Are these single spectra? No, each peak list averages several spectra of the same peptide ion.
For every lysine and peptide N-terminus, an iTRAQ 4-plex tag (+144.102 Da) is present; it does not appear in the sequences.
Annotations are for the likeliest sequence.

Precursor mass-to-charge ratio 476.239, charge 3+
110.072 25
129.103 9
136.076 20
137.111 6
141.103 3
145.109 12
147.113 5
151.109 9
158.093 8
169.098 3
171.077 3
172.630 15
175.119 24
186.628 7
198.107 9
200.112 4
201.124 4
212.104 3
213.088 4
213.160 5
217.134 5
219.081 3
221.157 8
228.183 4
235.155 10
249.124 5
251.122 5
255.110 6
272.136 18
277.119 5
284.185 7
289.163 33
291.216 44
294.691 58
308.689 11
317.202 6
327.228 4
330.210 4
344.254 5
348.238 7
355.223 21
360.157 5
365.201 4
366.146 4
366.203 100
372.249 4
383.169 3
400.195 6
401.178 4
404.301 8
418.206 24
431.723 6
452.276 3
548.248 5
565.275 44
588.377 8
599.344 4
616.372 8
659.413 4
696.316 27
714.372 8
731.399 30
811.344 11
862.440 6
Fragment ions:
366.203	b5++
565.275	y4+
289.163	y2+
731.399	b5+
696.316	y5+
175.119	y1+
418.206	y3+
355.223	b2-NH3+
272.136	y2-NH3+
145.109	intact tag
308.689	b4++
811.344	y6+
235.155	b3++
151.109	b1++
616.372	b4+
588.377	a4+
714.372	b5-NH3+
158.093	y1-NH3+
186.628	b2++
400.195	y3-H2O+
862.440	b6+
431.723	b6++
277.119	FE internal
548.248	y4-NH3+
360.157	PFD internal
249.124	FE-CO internal
344.254	a2+
401.178	y3-NH3+
599.344	b4-NH3+
372.249	b2+
452.276	b3-NH3+
169.098	AP internal
141.103	AP-CO internal
Candidate: RAPFDMFENR
Probability correct: 99%
Modifications: only the fixed ones | Calculated mass: 1425.6945 Da | Backbone bonds with an ion: 9 of 9 | Order not fixed by the main ion series: none

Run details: Material from Plasmodium falciparum was analysed. The peptide ions were fragmented by HCD.